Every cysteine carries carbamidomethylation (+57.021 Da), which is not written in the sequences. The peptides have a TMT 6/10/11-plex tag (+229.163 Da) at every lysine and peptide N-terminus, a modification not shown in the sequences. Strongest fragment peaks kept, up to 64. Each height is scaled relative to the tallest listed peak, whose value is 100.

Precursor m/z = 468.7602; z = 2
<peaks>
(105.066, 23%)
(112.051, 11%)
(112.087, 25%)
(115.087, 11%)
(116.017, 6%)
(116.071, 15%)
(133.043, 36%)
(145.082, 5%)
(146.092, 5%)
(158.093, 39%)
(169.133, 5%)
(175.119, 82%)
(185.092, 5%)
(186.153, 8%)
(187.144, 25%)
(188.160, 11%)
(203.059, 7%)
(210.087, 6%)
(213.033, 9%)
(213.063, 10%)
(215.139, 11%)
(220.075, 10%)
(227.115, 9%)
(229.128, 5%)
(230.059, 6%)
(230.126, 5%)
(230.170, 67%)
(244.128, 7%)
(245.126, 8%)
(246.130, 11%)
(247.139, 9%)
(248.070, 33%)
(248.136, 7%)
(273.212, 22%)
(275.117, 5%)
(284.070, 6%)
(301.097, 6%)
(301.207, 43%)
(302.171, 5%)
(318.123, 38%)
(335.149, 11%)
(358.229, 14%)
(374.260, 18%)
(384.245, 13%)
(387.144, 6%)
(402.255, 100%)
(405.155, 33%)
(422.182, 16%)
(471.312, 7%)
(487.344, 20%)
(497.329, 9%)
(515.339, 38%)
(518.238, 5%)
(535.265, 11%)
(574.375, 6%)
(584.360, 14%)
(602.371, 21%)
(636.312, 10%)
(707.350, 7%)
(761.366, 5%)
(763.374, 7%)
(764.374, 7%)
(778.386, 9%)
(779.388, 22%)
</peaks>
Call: ATMGATR (fair)
Annotated peaks:
* 402.255 = b2
* 175.119 = y1
* 230.170 = tag ion
* 301.207 = b1
* 158.093 = y1-NH3
* 112.087 = R-NH3 immonium
* 273.212 = a1
* 374.260 = a2
* 384.245 = b2-H2O
* 535.265 = y5
* 636.312 = y6
* 518.238 = y5-NH3

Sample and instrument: Species: Homo sapiens. Peptides were generated by digestion with trypsin. Precursors were fragmented using HCD.